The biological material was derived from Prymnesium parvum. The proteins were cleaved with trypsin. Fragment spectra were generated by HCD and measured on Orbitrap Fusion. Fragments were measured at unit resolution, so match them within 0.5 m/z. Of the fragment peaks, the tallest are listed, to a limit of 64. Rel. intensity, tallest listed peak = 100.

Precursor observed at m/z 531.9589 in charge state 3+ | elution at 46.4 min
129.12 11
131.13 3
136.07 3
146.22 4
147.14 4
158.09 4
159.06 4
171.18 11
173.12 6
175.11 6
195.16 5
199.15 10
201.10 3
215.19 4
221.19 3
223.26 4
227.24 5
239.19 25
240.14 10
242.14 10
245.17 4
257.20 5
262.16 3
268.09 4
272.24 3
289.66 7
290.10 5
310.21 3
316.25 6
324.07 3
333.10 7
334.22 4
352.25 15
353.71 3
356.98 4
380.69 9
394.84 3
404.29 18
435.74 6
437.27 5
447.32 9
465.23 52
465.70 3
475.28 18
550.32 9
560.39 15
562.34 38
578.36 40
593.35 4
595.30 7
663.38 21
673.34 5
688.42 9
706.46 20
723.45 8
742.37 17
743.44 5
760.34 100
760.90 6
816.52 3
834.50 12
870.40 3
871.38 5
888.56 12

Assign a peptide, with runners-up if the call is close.
HTILLQQPTSAAASR
Match probability: 0.99

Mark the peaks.
mz,ion
175.11,y1
221.19,b2-H2O
239.19,b2
245.17,y2-NH3
262.16,y2
352.25,b3
353.71,b6^2+
380.69,y8^2+
404.29,y4
447.32,b4-H2O
465.23,b4
475.28,y5
560.39,b10^2+ or b5-H2O
562.34,y6
578.36,b5
663.38,y7
688.42,b6-H2O
706.46,b6
760.34,y8
816.52,b7-H2O
834.50,b7
888.56,y9

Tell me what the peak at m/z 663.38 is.
At m/z 663.38: y7, corresponding to the last 7 residues (TSAAASR), charge 1+.